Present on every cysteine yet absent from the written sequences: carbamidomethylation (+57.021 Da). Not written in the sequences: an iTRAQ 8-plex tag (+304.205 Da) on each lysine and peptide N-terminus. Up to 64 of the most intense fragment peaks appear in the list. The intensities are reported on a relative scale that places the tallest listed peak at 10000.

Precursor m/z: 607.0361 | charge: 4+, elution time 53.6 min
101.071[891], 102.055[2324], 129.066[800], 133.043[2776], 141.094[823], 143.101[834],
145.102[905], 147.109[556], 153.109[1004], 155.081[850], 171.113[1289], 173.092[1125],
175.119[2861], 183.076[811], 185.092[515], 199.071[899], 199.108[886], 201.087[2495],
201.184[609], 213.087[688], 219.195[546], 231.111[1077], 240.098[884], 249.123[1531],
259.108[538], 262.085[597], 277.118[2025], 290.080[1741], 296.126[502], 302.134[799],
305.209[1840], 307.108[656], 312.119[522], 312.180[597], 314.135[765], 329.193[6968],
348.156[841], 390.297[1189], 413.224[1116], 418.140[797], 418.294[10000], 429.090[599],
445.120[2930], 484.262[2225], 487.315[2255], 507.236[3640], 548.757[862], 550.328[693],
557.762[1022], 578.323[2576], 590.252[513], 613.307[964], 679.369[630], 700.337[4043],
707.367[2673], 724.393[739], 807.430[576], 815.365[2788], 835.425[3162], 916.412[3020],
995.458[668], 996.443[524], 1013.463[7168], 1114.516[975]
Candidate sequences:
1) ICEQFEAETPTDSEATHR | 0.99
Mods: only the fixed ones
Explained intensity: 76%
Bonds covered: 14 of 17
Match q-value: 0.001
Residues whose order the peaks leave open: F5-E8
Ions assigned:
ion	m/z
y1	175.119
y2	312.180
y3	413.224
y4	484.262
y5	613.307
y6	700.337
y7	815.365
y8	916.412
y9	1013.463
y9++	507.236
y10	1114.516
y10++	557.762
b1	418.294
b2	578.323
b3	707.367
b4	835.425
y9-H2O	995.458
y9-NH3	996.443
y10-H2O++	548.757
a1	390.297
a2	550.328
a3	679.369
a4	807.430
int AT-H2O	155.081
int TP-CO	171.113
int AT	173.092
int EA-H2O	183.076
int TP	199.108
int EA	201.087
int FE-CO	249.123
int FE-H2O	259.108
int CE-CO	262.085
int FE	277.118
int CE	290.080
int PTD-H2O	296.126
int AET	302.134
int PTD	314.135
int FEA	348.156
int CEQ	418.140
Imm-Q	101.071
Imm-E	102.055
Imm-C(cam)	133.043
whole tag	305.209

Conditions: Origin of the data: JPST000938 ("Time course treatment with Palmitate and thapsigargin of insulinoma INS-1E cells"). Derived from Rattus rattus. Experimental condition: material: INS-1E insulinoma cells; strain: INS-1E. Proteolytic enzyme: trypsin. MS2 spectra: HCD, acquired on LTQ Orbitrap Velos.